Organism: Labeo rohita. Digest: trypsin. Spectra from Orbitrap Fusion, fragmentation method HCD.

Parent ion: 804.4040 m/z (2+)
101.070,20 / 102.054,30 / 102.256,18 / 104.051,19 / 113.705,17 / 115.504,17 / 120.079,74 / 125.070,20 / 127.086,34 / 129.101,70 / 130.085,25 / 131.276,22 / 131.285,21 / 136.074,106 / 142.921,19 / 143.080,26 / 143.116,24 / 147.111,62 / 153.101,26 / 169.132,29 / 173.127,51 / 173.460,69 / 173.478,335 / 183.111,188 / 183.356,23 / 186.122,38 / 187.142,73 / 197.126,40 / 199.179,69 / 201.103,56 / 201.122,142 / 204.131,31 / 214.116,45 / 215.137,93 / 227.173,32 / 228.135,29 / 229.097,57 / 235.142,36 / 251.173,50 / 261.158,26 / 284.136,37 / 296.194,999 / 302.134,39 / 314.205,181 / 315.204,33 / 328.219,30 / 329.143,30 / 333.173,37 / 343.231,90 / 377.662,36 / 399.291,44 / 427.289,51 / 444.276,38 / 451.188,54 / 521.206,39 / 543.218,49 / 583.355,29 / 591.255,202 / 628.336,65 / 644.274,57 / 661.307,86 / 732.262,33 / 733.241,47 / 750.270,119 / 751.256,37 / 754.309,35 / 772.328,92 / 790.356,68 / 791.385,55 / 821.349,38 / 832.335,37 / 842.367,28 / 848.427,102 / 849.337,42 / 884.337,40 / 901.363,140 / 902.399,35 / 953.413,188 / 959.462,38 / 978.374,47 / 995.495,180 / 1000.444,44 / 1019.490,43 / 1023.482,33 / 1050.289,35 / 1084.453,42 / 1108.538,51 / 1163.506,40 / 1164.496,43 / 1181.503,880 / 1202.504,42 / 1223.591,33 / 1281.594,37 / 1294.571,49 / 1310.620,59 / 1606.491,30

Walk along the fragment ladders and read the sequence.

The precursor sits at m/z 804.4040 with charge 2+, so the neutral mass is 1606.793 Da.

y series, reading in from the C-terminus, initial value water plus a proton (19.018):
y1 147.111: +128.093 = K
y2 204.131: +57.020 = G
y3 333.173: +129.042 = E
y 661.307: +328.134 = a gap, not read here
y 790.356: +129.049 = E
y 953.413: +163.057 = Y
y 1084.453: +131.040 = M
y 1181.503: +97.050 = P
From: last y ion; to: whole peptide (MH+); difference: 426.30 = a gap, not read here

b series, read from the N-terminus, starting from a proton (1.007):
b2 201.122: +200.115 = a gap that may be L/I + S, or T + V (this step gives no order)
b3 314.205: +113.083 = L/I
b4 427.289: +113.084 = L/I

Combined: [200.115]LLPMYE[328.134]EGK. These steps give only the mass of each gap. Each L may be isoleucine.

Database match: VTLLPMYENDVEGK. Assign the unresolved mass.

Gap 200.115 -> VT (200.116)
Gap 328.134 -> NDV (328.138)
Whole peptide: calculated 1606.791 Da, measured 1606.793.

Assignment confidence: confident, 99%
Matched peaks: 296.19 [b3-H2O], 1181.50 [y10], 591.26 [y10^2], 183.11 [b2-H2O], 953.41 [y8], 314.21 [b3], 201.12 [b2], 750.27 [int. PMYEND], 136.07 [imm Y], 215.14 [int. TL], 661.31 [y6], 187.14 [int. TL-CO], 129.10 [y1-H2O], 199.18 [int. LL-CO], 790.36 [y7], 147.11 [y1], 229.10 [int. PM], 201.10 [int. PM-CO], 427.29 [b4], 173.13 [a2], 399.29 [a4], 1084.45 [y9], 197.13 [int. TL-H2O], 186.12 [y2-H2O], 333.17 [y3], 227.17 [int. LL], 204.13 [y2], 329.14 [int. NDV], 102.05 [imm E], 328.22 [int. TLL], 130.09 [y1-NH3], 104.05 [imm M]